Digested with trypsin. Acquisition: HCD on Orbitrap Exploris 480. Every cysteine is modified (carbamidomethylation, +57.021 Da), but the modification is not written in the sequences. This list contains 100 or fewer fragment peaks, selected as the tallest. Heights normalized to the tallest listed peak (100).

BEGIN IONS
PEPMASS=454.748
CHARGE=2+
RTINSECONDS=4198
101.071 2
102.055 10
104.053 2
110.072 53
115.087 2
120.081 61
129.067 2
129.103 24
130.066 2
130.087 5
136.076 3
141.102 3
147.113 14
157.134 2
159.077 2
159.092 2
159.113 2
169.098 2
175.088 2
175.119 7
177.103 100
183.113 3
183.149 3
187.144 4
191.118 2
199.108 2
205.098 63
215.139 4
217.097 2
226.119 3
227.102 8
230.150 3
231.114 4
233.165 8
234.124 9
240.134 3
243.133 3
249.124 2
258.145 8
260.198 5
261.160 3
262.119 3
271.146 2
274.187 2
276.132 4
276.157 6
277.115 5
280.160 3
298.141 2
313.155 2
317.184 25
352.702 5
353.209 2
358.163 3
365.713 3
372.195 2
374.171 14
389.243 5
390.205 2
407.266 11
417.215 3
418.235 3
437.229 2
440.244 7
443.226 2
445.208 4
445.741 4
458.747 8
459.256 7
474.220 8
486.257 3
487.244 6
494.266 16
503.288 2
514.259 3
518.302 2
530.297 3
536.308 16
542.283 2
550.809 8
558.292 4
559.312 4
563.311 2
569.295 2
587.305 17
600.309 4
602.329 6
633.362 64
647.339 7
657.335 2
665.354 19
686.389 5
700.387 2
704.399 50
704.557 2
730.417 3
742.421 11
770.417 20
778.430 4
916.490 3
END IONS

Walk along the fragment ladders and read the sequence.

The precursor sits at m/z 454.748 with charge 2+, so the neutral mass is 907.481 Da.

The y ladder begins at 19.018 (water plus a proton) and is read from the C-terminus:
y1 147.113: +128.095 = K
y2 260.198: +113.085 = L/I
y3 407.266: +147.068 = F
y4 536.308: +129.042 = E
y5 633.362: +97.054 = P
y6 704.399: +71.037 = A
Remaining mass between the last y ion and MH+: 204.09 = maybe F + G; order not shown

With a proton (1.007) as the starting point, the b ladder from the N-terminus reads:
b2 205.098: +204.091 = maybe F + G; order not shown
b3 276.132: +71.034 = A

Putting the steps together: (204.091 Da)APEFLK. This is not a full sequence. Any L could be I.

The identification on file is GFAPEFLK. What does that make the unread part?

GF weighs 204.090, for the gap of 204.091.
Calculated mass 907.480 Da; observed 907.481 Da.

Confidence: 99%
Fragment matches: 102.06 -> imm. E | 120.08 -> imm. F | 129.10 -> y1-H2O | 130.09 -> y1-NH3 | 141.10 -> int(AP-CO) | 147.11 -> y1 | 169.10 -> int(AP) | 177.10 -> a2 | 199.11 -> int(PE-CO) | 205.10 -> b2 | 227.10 -> int(PE) | 233.17 -> int(FL-CO) | 260.20 -> y2 | 261.16 -> int(FL) | 276.13 -> b3 | 298.14 -> int(APE) | 317.18 -> y5²⁺ | 352.70 -> y6²⁺ | 372.20 -> int(EFL-H2O) | 374.17 -> int(PEF) | 390.21 -> int(EFL) | 407.27 -> y3 | 445.21 -> int(FAPE) | 445.74 -> precursor-H2O²⁺ | 518.30 -> y4-H2O | 536.31 -> y4 | 633.36 -> y5 | 686.39 -> y6-H2O | 704.40 -> y6